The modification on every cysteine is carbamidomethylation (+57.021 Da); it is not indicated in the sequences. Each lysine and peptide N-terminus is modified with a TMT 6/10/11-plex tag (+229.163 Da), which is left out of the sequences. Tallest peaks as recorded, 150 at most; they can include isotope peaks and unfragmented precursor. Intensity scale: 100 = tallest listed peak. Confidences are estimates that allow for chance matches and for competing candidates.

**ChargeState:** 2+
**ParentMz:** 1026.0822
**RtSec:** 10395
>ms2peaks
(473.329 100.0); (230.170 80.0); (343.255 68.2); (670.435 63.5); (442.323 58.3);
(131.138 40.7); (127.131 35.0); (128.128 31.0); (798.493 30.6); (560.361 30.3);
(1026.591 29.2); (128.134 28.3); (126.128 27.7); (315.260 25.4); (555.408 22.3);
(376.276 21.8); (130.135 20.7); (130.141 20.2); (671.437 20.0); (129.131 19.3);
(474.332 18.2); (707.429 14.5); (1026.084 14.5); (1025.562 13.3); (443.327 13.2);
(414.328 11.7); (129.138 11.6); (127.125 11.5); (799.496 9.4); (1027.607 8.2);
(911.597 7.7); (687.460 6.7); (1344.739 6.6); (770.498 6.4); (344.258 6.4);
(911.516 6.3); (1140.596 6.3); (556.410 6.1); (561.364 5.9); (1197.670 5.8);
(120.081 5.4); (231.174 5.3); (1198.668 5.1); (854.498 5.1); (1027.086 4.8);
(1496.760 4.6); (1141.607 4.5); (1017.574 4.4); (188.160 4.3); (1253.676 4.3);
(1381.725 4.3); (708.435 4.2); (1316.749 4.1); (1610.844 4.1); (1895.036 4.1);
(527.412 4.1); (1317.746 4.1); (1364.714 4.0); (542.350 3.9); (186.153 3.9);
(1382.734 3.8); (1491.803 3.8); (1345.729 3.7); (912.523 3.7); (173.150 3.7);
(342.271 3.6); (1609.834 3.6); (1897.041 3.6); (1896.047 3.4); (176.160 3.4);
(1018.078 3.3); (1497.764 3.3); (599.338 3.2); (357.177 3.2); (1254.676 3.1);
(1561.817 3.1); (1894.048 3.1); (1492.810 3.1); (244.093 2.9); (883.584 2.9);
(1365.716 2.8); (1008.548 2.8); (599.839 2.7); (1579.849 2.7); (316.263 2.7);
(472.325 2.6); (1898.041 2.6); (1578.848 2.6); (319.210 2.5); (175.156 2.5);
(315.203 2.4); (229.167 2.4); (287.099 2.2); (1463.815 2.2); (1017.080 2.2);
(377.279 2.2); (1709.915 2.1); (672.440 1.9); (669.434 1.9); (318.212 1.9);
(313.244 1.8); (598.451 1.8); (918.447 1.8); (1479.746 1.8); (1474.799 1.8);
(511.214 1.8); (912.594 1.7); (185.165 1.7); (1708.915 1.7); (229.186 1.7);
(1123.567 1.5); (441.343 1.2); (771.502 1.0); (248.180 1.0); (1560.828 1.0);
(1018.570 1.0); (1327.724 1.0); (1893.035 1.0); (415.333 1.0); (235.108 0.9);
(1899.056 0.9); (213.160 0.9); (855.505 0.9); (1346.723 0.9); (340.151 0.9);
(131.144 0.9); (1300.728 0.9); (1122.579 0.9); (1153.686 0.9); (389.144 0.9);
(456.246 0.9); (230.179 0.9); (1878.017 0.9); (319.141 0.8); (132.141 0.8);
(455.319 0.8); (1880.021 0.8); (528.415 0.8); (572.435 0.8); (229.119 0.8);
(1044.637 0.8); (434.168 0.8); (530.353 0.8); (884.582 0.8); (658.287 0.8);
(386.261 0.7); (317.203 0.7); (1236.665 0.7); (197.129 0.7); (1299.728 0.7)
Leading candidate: LVIDQIDNGFFSPK
Certainty: 99%
Modifications: only the fixed ones
Intensity explained: 89%
Backbone bonds with an ion: 12 of 13
From protein: Glycogen phosphorylase, liver form (PYGL, P06737)
Position in protein: 741-754
Organism: Homo sapiens
Measured neutral mass: 2050.150 Da
Order not fixed by the main ion series: D7-N8
Peaks accounted for:
y1	376.276
y2	473.329
y3	560.361
y4	707.429
y5	854.498
y6	911.516
y8	1140.596
y9	1253.676
y10	1381.725
y11	1496.760
y12	1609.834
y13	1708.915
b1	343.255
b2	442.323
b3	555.408
b4	670.435
b5	798.493
b9	1197.670
b10	1344.739
b11	1491.803
b12	1578.848
y2-H2O	455.319
y3-H2O	542.350
y8-H2O	1122.579
y8-NH3	1123.567
y10-NH3	1364.714
y11-NH3	1479.746
b12-H2O	1560.828
b12-NH3	1561.817
a1	315.260
a2	414.328
a3	527.412
a5	770.498
a10	1316.749
a11	1463.815
parent-H2O 2+	1017.080
parent-NH3 2+	1017.574
parent 2+	1026.084
VI-CO internal	185.165
VI internal	213.160
ID internal	229.119
FS internal	235.108
DQ internal	244.093
DNG internal	287.099
NGF internal	319.141
IDQ internal	357.177
DNGF internal	434.168
VIDQ internal	456.246
imm F	120.081
intact tag	230.170
reporter	126.128
reporter	127.125
reporter	127.131
reporter	128.128
reporter	128.134
reporter	129.131
reporter	129.138
reporter	130.135
reporter	130.141
reporter	131.138
reporter	131.144
reporter isotope	132.141
intact tag isotope	231.174
a1 isotope	316.263
b1 isotope	344.258
y1 isotope	377.279
a2 isotope	415.333
b2 isotope	443.327
y2 isotope	474.332
a3 isotope	528.415
b3 isotope	556.410
y3 isotope	561.364
b4 isotope	671.437
b4 2nd isotope	672.440
y4 isotope	708.435
a5 isotope	771.502
b5 isotope	799.496
y5 isotope	855.505
y6 isotope	912.523
parent-NH3 2+ isotope	1018.078
parent 2+ isotope	1026.591
parent 2+ 2nd isotope	1027.086
y8 isotope	1141.607
b9 isotope	1198.668
y9 isotope	1254.676
a10 isotope	1317.746
y10-NH3 isotope	1365.716
y10 isotope	1382.734
b11 isotope	1492.810
y11 isotope	1497.764
b12 isotope	1579.849
y12 isotope	1610.844
y13 isotope	1709.915

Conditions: Species sampled: Homo sapiens. The sample: material: lung tissue; clinical group: never-smoker lung adenocarcinoma without EGFR or ALK alteration; extract: tryptic peptides, high-pH reversed-phase fraction, global proteome; fraction: 15. Protease used: trypsin. How were the spectra acquired? On Q Exactive, using HCD.